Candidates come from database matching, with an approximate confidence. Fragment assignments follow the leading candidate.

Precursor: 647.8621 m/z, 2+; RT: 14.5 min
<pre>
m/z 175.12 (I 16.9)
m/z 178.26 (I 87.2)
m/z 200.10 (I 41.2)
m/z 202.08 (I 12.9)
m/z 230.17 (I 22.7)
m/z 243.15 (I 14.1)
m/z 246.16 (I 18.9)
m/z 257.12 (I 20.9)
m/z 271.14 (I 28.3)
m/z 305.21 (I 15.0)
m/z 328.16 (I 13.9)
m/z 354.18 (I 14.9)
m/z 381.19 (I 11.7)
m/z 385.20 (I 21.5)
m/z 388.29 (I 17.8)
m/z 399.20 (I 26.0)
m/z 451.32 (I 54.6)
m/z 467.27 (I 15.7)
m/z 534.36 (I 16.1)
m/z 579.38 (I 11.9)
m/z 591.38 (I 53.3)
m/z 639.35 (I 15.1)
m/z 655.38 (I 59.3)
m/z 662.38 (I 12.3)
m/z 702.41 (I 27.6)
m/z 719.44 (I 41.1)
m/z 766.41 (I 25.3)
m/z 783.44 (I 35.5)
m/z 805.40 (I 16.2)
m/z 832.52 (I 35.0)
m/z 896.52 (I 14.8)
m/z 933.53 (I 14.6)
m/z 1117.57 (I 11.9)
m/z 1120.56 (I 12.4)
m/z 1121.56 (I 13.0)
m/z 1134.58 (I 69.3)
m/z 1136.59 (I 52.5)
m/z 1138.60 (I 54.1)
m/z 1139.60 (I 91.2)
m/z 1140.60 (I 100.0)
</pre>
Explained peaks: y1 (451.32), y3 (655.38), y4 (783.44), y5 (896.52), b3 (200.10), b4 (271.14), b5 (399.20), y2-CH4SO (534.36), y3-CH4SO (591.38), y4-CH4SO (719.44), y4-NH3 (766.41), y5-CH4SO (832.52), b5-H2O (381.19), a4 (243.15), parent-NH3^2 (639.35), internal GAQ (257.12), internal AGAQ (328.16), whole tag (305.21)
Call: AAGAQIQGM(ox)K(tmtpro) (prob. 99%)
Formula: C48[13C]7H96N14[15N]2O17S | Explained intensity: 42% | Backbone bonds with an ion: 6 of 9 | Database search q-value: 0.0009 | Precursor neutral mass: 1293.710 Da | Residues whose order the peaks leave open: A1-G3, G8-M9

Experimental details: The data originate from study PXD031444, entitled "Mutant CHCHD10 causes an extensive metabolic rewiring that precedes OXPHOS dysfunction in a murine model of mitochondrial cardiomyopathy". Derived from Mus musculus. The sample: material: heart. The sample was digested using trypsin. MS2 spectra: HCD, acquired on Orbitrap Fusion Lumos.